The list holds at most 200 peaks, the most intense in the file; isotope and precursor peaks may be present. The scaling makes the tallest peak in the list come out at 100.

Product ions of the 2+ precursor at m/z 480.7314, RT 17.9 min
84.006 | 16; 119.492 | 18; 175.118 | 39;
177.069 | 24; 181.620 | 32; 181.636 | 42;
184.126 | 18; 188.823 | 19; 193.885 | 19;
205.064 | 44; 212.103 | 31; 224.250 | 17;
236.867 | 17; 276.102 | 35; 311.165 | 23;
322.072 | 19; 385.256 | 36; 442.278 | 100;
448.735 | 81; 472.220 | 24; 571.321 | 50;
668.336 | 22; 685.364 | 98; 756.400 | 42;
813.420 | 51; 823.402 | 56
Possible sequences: {"M[+15.9949]GANEGPIR": 0.99}
Formula: C38H65N13O14S
Calculated monoisotopic mass: 959.4495 Da
Mass error: -1.3 ppm
Explained intensity: 69%
Bond coverage: 7 of 8
Measured neutral mass: 959.448 Da
Explained peaks: y4 442.278; y6 685.364; prec-CH4SO^2 448.735; y8 813.420; y5 571.321; b2 205.064; y7 756.400; y1 175.118; y3 385.256; b3 276.102; b3-CH4SO 212.103; prec-NH3^2 472.220; a2 177.069; y6-NH3 668.336

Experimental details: This sample is of Arabidopsis thaliana origin. Peptides were produced with trypsin as the protease. The spectra come from Orbitrap Fusion, and fragmentation was by HCD.